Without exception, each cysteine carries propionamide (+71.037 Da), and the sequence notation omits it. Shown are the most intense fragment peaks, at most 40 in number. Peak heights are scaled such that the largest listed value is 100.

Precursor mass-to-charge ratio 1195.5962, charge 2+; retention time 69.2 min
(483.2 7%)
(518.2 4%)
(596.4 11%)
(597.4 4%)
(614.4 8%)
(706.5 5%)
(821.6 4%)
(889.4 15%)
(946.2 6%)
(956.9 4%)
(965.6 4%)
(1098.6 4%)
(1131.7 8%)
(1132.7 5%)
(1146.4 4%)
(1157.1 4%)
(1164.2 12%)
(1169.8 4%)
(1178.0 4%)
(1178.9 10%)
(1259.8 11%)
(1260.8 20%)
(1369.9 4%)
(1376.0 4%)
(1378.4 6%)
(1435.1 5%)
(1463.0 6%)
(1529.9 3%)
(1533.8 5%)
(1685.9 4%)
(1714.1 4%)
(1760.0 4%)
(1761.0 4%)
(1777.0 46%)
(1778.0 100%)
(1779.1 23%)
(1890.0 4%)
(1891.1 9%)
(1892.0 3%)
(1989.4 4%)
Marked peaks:
706.5  y7
821.6  y8 +N[+0.9840]
1259.8  y12
1777.0  y17
889.4  y17^2
1890.0  y18 +I
614.4  b7
1131.7  b12
1760.0  y17-17
596.4  b7-18
1132.7  b12 iso1
1761.0  y17-17 iso1
Assignment: SGGTVVIPM[+15.9949]ASDPDIIN[+0.9840]GAFANVK (85%)
PTMs: oxidation on M9 and deamidation on N17
Intensity explained: 32%
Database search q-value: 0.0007
Protein match: ABC-type transport system, oligopeptide-family solute-binding protein (appA, Q183A6)
Residues: 35-58
Taxon: Clostridioides difficile
Residues whose order the peaks leave open: S1-V6, P8-D12, P13-I16, G18-K24

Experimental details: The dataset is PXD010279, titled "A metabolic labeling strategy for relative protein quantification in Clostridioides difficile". Sample source (organism): Clostridioides difficile 630. Conditions of this sample: strain: 630Δerm; material: cells; extract: cytosolic protein fraction; medium: brain heart infusion (BHI) complex medium; time: late exponential phase; internal standard: 15N-labelled cells grown on 15N-CDCM. Enzyme used for proteolysis: trypsin. Instrument: LTQ Orbitrap Velos; fragmentation: CID. MS2 resolution: low (0.5 m/z tolerance).